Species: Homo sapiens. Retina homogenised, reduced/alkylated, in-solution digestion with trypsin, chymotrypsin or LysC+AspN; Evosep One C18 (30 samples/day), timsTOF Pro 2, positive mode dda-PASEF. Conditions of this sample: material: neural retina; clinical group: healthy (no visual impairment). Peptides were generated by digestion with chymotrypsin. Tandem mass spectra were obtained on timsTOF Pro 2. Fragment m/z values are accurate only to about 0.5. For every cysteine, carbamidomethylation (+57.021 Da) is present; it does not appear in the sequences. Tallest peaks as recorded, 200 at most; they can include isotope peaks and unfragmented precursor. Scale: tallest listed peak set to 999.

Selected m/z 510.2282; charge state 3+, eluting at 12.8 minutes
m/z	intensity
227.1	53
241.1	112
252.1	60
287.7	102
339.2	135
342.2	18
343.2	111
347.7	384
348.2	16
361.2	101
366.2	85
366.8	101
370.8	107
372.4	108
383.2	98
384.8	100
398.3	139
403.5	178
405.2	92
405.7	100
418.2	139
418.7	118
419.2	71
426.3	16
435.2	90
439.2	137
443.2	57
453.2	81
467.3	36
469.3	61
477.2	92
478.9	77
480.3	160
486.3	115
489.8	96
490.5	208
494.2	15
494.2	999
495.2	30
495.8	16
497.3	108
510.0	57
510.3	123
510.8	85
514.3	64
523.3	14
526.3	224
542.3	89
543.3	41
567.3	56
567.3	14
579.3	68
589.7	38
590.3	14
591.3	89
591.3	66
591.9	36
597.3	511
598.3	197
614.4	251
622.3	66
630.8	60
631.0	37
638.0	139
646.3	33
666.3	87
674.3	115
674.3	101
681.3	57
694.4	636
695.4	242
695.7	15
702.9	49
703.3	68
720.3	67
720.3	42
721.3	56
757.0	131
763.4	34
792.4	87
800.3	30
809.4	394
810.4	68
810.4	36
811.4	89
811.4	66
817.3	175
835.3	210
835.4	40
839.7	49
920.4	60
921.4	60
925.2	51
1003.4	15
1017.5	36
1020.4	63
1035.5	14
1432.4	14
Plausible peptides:
* MHPQPEDPAKESY: confident, 99%
Modified residues: none; Molecular formula: C66H97N17O23S; Theoretical neutral mass: 1527.6664 Da; Taxon: Homo sapiens; Measured neutral mass: 1527.663 Da
Peak assignments: 494.2 [b4], 694.4 [y6], 597.3 [y5], 809.4 [y7], 347.7 [y6(2+)], 695.4 [y6 M+1], 526.3 [y4], 835.3 [b7], 598.3 [y5 M+1], 817.3 [b7-H2O], 398.3 [y3], 418.2 [b7(2+)], 674.3 [b12(2+)], 241.1 [a2], 405.2 [y7(2+)], 477.2 [b4-NH3], 591.3 [b5], 792.4 [y7-NH3], 366.2 [b3], 579.3 [y5-H2O], 703.3 [b6-NH3], 810.4 [y7 M+1], 720.3 [b6], 920.4 [y8-H2O], 921.4 [y8-NH3], 1017.5 [y9-H2O], 495.2 [b4 M+1], 1003.4 [b9], 1035.5 [y9]